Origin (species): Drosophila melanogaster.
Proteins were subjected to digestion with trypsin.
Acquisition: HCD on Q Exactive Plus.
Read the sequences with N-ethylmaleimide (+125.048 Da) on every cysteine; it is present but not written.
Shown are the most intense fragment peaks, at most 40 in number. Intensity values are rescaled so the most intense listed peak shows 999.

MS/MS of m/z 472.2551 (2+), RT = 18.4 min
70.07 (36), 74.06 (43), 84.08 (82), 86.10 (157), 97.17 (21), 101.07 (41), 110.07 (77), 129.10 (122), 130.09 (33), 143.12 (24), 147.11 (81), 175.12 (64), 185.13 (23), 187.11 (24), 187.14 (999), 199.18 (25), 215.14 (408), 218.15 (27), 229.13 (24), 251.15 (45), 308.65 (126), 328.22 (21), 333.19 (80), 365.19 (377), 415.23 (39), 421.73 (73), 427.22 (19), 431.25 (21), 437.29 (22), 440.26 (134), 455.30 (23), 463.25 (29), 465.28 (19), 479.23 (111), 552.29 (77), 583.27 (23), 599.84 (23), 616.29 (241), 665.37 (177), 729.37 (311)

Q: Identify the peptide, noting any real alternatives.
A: TILHNM(+15.99)AK, probability 0.99

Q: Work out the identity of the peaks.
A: a1+ at 74.06; imm. K-NH3 at 84.08; imm. L/I at 86.10; imm. H at 110.07; y1-H2O+ at 129.10; y1-NH3+ at 130.09; y1+ at 147.11; a2+ at 187.14; b2+ at 215.14; y2+ at 218.15; internal LH at 251.15; y5++ at 308.65; b3+ at 328.22; y3+ at 365.19; y4-CH4SO+ at 415.23; y7++ at 421.73; a4+ at 437.29; p-CH4SO++ at 440.26; p-H2O++ at 463.25; b4+ at 465.28; y4+ at 479.23; y5-CH4SO+ at 552.29; y5+ at 616.29; y6-CH4SO+ at 665.37; y6+ at 729.37

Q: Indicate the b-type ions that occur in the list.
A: b2, b3 and b4.